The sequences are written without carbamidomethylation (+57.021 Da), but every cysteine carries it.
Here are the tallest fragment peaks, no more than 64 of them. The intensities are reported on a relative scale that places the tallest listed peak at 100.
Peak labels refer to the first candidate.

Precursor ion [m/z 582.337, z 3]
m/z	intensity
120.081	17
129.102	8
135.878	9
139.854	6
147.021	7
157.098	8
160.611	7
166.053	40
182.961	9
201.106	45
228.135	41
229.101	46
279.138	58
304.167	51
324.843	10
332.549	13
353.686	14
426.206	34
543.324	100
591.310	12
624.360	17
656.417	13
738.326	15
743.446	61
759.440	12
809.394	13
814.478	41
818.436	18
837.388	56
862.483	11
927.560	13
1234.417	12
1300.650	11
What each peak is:
543.32	y5
656.42	y6 +L
743.45	y7 +S
814.48	y8 +A
927.56	y9 +L
759.44	y15 2+
228.14	b2 +VQ
818.44	b8
591.31	internal PEGPPI
Ranking:
1. VQPEGPPILASLGLTPR, 90%
Mods: none | Elemental formula: C79H133N21O23 | Monoisotopic mass: 1743.9883 Da | Bonds covered: 6 of 16 | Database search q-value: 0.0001 | Residues the ladder does not order: V1-Q2, P3-I8, G13-R17

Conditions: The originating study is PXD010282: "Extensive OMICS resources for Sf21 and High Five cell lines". The study covers Spodoptera frugiperda and Trichoplusia ni. The sample: strain: High Five; material: cells; extract: tryptic peptides, high pH reversed-phase prefractionated; method: MaxQuant Andromeda peak list, HCD FTMS. The proteins had been digested by trypsin. Where isotope peaks gave a fragment's charge, it was converted to its singly charged m/z.